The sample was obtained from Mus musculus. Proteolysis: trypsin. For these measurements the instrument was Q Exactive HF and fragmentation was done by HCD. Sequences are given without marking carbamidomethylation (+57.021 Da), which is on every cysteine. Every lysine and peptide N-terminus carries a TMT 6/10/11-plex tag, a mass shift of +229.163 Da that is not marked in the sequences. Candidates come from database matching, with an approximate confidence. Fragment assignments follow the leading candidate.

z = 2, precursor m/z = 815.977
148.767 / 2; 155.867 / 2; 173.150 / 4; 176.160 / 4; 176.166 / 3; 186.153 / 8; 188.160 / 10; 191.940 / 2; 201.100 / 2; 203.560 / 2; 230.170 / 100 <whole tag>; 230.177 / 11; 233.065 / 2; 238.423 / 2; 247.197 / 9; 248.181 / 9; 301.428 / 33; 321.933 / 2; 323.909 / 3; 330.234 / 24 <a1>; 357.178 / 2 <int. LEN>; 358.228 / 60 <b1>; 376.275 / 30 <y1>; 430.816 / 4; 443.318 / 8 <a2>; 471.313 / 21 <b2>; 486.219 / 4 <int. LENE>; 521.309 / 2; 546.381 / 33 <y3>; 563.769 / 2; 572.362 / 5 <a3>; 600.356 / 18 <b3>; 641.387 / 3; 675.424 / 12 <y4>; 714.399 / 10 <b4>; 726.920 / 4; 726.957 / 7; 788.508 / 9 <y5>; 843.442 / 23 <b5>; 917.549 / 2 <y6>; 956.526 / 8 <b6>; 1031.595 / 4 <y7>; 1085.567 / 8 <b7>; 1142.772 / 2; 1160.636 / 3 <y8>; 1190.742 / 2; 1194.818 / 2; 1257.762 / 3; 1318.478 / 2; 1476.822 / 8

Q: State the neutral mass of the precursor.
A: It is 1629.939 Da, since (m/z − 1.00728) × 2 gives that value.

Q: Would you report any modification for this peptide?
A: No, none.

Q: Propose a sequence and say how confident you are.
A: QLENELEGLK
Estimated confidence: secure

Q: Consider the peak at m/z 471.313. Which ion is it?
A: The ion at m/z 471.313 is b2, corresponding to the first 2 residues (QL), charge 1+.

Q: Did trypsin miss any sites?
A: No, none.

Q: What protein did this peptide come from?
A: Serine/threonine-protein kinase MRCK alpha (Cdc42bpa, Q3UU96), residues 658 to 667.